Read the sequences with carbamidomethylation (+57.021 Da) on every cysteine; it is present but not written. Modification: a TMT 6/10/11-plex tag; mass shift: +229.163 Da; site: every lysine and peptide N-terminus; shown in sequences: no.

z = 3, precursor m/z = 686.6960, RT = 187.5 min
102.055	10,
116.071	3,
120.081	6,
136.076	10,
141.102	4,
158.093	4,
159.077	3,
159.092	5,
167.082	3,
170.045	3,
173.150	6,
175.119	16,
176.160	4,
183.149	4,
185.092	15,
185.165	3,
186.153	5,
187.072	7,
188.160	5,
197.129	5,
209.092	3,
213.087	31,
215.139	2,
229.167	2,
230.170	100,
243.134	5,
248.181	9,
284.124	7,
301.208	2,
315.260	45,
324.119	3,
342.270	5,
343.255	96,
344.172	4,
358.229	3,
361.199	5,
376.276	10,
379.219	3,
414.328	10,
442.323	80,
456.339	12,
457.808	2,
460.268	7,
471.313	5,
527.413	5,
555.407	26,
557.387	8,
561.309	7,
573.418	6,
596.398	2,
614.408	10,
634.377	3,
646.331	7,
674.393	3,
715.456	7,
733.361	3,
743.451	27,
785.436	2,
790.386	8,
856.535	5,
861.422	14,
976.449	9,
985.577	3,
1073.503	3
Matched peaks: 102.055 -> imm E | 158.093 -> y1-NH3 | 159.092 -> imm W | 175.119 -> y1 | 230.170 -> tag ion | 284.124 -> int PDA | 315.260 -> a1 | 343.255 -> b1 | 344.172 -> y2-NH3 | 361.199 -> y2 | 456.339 -> b2 | 460.268 -> y3 | 557.387 -> b3 | 596.398 -> b4-H2O | 614.408 -> b4 | 646.331 -> y5 | 715.456 -> a5 | 733.361 -> y6 | 743.451 -> b5 | 790.386 -> y7 | 856.535 -> b6 | 861.422 -> y8 | 976.449 -> y9 | 985.577 -> b7 | 1073.503 -> y10
Rank 1: LLTGELEPDAGSGEVWR - almost certain
Modified residues: only the fixed ones; Mass error: +1.4 ppm; Intensity explained: 57%; Bond coverage: 15 of 16; From protein: ABC transporter domain-containing protein (EHUX00137_LOCUS14760, A0A7S3W9T2); Position in protein: 744-760; Protein's organism: Emiliania huxleyi; Residues whose order the peaks leave open: G13-E14

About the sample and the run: Origin (species): Emiliania huxleyi. Protein digestion was performed with trypsin. MS instrument: Q Exactive HF | fragmentation: HCD.